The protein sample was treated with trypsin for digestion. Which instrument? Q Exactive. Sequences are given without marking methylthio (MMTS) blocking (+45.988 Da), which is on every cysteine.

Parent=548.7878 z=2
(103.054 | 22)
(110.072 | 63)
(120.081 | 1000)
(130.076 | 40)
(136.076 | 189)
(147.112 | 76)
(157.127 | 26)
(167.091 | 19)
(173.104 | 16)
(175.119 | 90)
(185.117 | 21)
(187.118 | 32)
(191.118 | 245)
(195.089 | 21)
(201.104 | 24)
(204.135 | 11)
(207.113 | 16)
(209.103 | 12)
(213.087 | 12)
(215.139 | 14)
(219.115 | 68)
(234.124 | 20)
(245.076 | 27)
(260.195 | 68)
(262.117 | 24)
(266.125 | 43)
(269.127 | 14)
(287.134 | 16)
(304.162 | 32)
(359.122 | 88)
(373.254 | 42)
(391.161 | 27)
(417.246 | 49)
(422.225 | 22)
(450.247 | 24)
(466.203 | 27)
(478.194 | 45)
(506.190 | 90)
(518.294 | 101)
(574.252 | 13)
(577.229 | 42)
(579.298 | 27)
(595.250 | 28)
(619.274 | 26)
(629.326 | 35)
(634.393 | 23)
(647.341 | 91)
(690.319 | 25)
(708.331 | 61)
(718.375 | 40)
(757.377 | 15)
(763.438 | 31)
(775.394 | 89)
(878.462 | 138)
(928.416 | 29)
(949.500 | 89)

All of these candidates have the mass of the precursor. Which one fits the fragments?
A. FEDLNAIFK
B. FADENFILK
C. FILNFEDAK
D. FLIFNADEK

FADENFILK (B). Per candidate, the matched b and y ions number 4 for A, 8 for B, 2 for C and 2 for D.

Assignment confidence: 99%
Peak labels: 120.081 (immonium F) | 147.112 (y1) | 191.118 (a2) | 201.104 (b2-H2O) | 219.115 (b2) | 234.124 (internal-NF-CO) | 245.076 (internal-DE) | 260.195 (y2) | 262.117 (internal-NF) | 359.122 (internal-DEN) | 391.161 (internal-ENF) | 506.190 (internal-DENF) | 577.229 (b5) | 634.393 (y5) | 763.438 (y6) | 878.462 (y7) | 949.500 (y8)